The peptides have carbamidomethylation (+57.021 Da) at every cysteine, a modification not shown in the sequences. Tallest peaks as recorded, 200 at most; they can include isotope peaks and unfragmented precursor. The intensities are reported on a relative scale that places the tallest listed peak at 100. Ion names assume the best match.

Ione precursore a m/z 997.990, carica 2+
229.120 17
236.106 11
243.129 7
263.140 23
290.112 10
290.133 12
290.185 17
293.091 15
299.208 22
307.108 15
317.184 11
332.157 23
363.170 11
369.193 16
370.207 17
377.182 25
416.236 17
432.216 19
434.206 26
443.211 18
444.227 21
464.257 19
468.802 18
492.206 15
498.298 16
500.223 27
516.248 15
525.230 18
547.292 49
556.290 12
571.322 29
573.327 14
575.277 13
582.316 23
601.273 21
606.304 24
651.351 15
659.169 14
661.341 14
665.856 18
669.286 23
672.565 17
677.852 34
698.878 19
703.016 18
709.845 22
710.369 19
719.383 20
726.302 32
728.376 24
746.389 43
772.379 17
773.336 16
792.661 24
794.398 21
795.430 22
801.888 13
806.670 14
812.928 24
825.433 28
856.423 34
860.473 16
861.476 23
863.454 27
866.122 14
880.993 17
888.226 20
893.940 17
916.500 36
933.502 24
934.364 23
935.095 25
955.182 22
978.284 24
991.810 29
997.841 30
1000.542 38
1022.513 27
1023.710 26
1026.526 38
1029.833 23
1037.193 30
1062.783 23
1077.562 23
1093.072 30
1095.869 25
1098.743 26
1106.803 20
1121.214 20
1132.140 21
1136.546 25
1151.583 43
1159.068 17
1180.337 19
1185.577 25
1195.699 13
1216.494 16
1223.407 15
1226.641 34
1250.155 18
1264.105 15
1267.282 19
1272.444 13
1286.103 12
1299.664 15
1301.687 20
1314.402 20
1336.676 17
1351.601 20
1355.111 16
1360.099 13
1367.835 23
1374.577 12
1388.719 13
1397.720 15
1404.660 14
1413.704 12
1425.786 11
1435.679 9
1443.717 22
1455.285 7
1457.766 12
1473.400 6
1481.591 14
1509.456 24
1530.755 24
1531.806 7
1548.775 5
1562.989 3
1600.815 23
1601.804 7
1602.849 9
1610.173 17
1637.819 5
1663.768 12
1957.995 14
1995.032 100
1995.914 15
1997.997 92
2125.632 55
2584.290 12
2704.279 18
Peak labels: 263.140 y2 +LM, 377.182 b4, 434.206 b5 +G, 547.292 b6 +I, 746.389 b8 +QA, 916.500 b10 +LG, 1301.687 b14, 1530.755 b16 +ND, 1600.815 y16-H2O, 728.376 b8-H2O, 1397.720 b15-H2O
Suggested sequence: SFAAGIQALGGTNINDAMLM [good]
Modified residues: none | Calculated monoisotopic mass: 1993.9601 Da | Explained intensity: 10% | Cleavages seen: 8 of 19 | Protein match: Inter-alpha-trypsin inhibitor heavy chain H4 (ITIH4, Q14624) | Residues: 339-358 | Organism: Homo sapiens | Specificity: one end was not made by the enzyme

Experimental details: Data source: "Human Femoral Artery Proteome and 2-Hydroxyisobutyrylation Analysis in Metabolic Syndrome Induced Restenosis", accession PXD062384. Species sampled: Homo sapiens. Digested with trypsin. The peptides were measured on timsTOF Pro. Charge deconvolution was applied to those fragments whose charge was readable.